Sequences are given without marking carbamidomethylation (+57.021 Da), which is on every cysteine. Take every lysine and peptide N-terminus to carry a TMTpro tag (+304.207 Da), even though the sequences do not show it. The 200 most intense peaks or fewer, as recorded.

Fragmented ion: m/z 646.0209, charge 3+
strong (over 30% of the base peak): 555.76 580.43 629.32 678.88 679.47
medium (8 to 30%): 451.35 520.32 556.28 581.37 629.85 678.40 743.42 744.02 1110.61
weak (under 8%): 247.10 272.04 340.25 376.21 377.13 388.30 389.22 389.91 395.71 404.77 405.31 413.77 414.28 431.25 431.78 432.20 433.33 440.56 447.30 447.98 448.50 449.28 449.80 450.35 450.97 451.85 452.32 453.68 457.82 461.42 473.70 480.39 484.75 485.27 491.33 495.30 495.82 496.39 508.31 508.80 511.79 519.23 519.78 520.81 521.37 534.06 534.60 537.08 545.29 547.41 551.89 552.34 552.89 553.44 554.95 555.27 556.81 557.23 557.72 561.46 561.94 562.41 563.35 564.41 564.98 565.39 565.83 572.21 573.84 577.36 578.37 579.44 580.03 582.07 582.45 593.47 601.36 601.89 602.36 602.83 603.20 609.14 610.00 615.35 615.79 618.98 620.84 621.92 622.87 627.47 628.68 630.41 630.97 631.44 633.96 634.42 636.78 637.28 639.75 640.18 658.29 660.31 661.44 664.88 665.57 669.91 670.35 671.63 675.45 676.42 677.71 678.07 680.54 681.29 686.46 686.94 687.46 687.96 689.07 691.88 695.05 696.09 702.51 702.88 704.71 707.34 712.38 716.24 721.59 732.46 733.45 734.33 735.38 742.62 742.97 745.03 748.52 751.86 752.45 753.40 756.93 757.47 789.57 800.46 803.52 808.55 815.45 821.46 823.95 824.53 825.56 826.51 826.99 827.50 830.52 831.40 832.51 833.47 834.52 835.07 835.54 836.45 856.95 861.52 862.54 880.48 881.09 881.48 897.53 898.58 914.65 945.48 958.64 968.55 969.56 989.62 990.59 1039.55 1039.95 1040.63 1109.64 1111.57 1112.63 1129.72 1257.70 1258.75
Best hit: GVMDNFAAFVEK
Confidence: 0.99
Runners-up: -
Modified residues: only the fixed ones
Monoisotopic mass: 1935.0421 Da
Precursor mass error: -0.6 ppm
Measured neutral mass: 1935.041 Da
Peak identities: 451.35 y1; 580.43 y2; 679.47 y3; 826.51 y4; 413.77 y4++; 897.53 y5; 449.28 y5++; 1039.55 b7; 520.32 b7++; 1110.61 b8; 555.76 b8++; 629.32 b9++; 678.88 b10++; 743.42 b11++; 562.41 y2-H2O; 563.35 y2-H2O isotope; 581.37 y2 isotope; 680.54 y3 isotope; 898.58 y5 isotope; 1111.57 b8 isotope

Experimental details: Organism: Macaca mulatta. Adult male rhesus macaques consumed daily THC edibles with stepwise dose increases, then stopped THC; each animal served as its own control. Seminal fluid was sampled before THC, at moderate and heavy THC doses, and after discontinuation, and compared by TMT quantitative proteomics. Protein cleavage by trypsin. MS/MS acquired on Orbitrap Fusion. Expect fragment mass errors of up to 0.5 m/z.